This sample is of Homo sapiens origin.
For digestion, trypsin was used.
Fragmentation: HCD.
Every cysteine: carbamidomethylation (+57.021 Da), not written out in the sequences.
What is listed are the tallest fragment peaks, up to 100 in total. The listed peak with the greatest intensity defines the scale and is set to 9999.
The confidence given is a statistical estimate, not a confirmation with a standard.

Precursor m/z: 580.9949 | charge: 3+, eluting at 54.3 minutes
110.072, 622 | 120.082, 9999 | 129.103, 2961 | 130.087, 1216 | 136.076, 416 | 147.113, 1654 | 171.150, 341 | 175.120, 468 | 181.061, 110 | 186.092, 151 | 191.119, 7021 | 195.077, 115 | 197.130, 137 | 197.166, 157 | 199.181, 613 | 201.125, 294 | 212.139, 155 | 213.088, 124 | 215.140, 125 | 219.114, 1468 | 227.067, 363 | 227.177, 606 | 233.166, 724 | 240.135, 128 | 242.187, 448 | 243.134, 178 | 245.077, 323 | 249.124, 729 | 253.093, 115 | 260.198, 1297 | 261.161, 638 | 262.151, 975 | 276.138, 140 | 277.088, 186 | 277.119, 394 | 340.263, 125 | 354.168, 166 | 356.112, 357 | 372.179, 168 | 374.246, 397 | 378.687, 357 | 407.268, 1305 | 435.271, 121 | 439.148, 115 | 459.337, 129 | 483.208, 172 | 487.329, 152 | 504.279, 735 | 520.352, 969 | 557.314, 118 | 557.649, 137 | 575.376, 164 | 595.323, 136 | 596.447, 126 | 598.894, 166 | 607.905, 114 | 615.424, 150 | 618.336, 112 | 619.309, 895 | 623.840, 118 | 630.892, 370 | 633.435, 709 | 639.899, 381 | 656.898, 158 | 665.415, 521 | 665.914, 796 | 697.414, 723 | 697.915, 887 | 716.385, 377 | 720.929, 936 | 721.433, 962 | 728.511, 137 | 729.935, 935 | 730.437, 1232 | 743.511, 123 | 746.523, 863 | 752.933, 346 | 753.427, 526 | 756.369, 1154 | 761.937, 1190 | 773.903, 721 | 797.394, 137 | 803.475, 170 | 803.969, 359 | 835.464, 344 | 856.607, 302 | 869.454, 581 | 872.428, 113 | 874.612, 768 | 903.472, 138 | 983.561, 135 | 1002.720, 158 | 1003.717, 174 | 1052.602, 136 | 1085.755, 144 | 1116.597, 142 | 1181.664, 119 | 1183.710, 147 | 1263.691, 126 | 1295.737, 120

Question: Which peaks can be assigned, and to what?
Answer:
- y1 +K, 147.113
- y2 +L, 260.198
- y3 +F, 407.268
- y4 +L, 520.352
- y5 +L, 633.435
- y6 +L, 746.523
- y7 +K, 874.612
- y8 +K, 1002.720
- y9²⁺ +M[+15.9949], 575.376
- y10²⁺ +E, 639.899
- y11²⁺ +D, 697.414
- y12²⁺ +E, 761.937
- y13²⁺ +F, 835.464
- y13³⁺, 557.314
- b2 +AF, 219.114
- y1-H2O, 129.103
- y1-NH3, 130.087
- y2-H2O, 242.187
- y9-CH4SO, 1085.755
- y10-H2O²⁺, 630.892
- y11-CH4SO²⁺, 665.415
- y12-CH4SO²⁺, 729.935
- y12-H2O²⁺, 752.933
- y12-NH3²⁺, 753.427
- y13-CH4SO²⁺, 803.475
- a2, 191.119
- internal LL-CO, 199.181
- internal ED-H2O, 227.067
- internal LL, 227.177
- internal LF-CO, 233.166
- internal ED, 245.077
- internal FE-CO, 249.124
- internal LF, 261.161
- internal M[+15.9949]K, 276.138
- internal EM[+15.9949], 277.088
- internal FE, 277.119
- internal LLL, 340.263
- internal LLF, 374.246
- internal LLLF, 487.329
- F immonium, 120.082
- y13³⁺ iso1, 557.649
- y11-CH4SO²⁺ iso1, 665.914
- y11²⁺ iso1, 697.915
- y12-CH4SO²⁺ iso1, 730.437
- y8 iso1, 1003.717

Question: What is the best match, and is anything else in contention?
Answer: AFEDEM[+15.9949]KKLLLFLK - 99%